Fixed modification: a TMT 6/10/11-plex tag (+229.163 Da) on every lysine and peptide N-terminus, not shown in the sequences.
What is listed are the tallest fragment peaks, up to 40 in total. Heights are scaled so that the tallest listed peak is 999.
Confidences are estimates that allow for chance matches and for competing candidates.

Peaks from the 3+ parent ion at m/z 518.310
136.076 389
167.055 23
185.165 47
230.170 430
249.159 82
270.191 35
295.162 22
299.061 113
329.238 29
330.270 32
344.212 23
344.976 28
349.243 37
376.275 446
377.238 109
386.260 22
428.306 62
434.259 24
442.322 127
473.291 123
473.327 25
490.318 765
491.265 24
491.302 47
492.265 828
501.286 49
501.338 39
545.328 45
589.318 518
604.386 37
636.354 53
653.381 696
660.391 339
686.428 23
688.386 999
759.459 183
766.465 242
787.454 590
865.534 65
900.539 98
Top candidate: FDPVVLYNK
Certainty: secure, 99%
Lower-ranked matches: nothing close
Chemical formula: C69[13C]8H119N13[15N]2O18
Calculated monoisotopic mass: 1551.9067 Da
Precursor neutral mass: 1551.908 Da
What each peak is:
136.076 389 immonium Y
167.055 23 none
185.165 47 none
230.170 430 whole tag
249.159 82 none
270.191 35 none
295.162 22 none
299.061 113 none
329.238 29 none
330.270 32 none
344.212 23 none
344.976 28 none
349.243 37 a1
376.275 446 y1
377.238 109 b1
386.260 22 none
428.306 62 none
434.259 24 none
442.322 127 none
473.291 123 y2-17
473.327 25 none
490.318 765 y2
491.265 24 none
491.302 47 none
492.265 828 b2
501.286 49 none
501.338 39 none
545.328 45 none
589.318 518 b3
604.386 37 none
636.354 53 y3-17
653.381 696 y3
660.391 339 a4
686.428 23 none
688.386 999 b4
759.459 183 a5
766.465 242 y4
787.454 590 b5
865.534 65 y5
900.539 98 b6

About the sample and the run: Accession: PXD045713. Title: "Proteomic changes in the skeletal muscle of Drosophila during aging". organism=Drosophila melanogaster. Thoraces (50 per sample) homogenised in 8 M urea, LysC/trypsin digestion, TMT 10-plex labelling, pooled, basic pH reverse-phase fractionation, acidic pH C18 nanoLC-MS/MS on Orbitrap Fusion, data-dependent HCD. Recorded for this sample: run type: fraction series; strain: w1118; material: thorax (skeletal muscle), male; mixed conditions: age 1 week and 8 weeks; fraction: 6. The protease here was trypsin. Acquired on Orbitrap Fusion with HCD.